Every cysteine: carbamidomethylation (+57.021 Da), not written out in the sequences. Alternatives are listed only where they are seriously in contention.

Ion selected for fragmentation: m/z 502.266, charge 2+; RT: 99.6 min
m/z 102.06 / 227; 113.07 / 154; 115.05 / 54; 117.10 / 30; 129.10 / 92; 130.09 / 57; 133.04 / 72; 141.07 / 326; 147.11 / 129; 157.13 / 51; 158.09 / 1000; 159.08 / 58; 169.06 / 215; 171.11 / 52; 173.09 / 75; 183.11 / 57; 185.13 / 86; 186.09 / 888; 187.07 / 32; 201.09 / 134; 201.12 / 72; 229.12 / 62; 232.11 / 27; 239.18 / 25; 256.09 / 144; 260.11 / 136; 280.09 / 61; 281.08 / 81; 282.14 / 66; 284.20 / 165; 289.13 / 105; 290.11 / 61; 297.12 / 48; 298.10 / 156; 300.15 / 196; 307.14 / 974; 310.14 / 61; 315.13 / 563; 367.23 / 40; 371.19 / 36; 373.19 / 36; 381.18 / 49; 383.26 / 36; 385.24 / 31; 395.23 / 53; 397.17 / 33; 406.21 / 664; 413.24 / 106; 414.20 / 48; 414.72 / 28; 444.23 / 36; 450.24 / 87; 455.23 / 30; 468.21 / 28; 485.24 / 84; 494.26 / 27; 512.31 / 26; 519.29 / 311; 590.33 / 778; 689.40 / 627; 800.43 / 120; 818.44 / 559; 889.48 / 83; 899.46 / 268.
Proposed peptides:
- NAEVAIVCK (0.99)
Modifications: only the fixed ones
Molecular formula: C42H74N12O14S
Theoretical neutral mass: 1002.5168 Da
Matched intensity: 84%
Residues the ladder does not order: none
Peak assignments: imm(E) at 102.06, y1-H2O at 129.10, y1-NH3 at 130.09, imm(C(cam)) at 133.04, y1 at 147.11, internal AI-CO at 157.13, a2 at 158.09, b2-NH3 at 169.06, internal VA at 171.11, internal AE-CO at 173.09, internal AI at 185.13, b2 at 186.09, internal AE at 201.09, internal EV-CO at 201.12, internal EV at 229.12, internal VC-CO at 232.11, internal VC at 260.11, internal AEV-H2O at 282.14, internal VAI at 284.20, y2-H2O at 289.13, y2-NH3 at 290.11, b3-H2O at 297.12, b3-NH3 at 298.10, internal AEV at 300.15, y2 at 307.14, b3 at 315.13, internal AEVA at 371.19, internal IVC at 373.19, internal VAIV at 383.26, b4-NH3 at 397.17, y3 at 406.21, internal EVAI at 413.24, b4 at 414.20, internal AIVC at 444.23, b5-NH3 at 468.21, b5 at 485.24, y4 at 519.29, y5 at 590.33, y6 at 689.40, y7-H2O at 800.43, y7 at 818.44, y8 at 889.48

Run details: Species: Homo sapiens. Recorded for this sample: fraction: 08. The protease here was trypsin. Fragmentation used: HCD.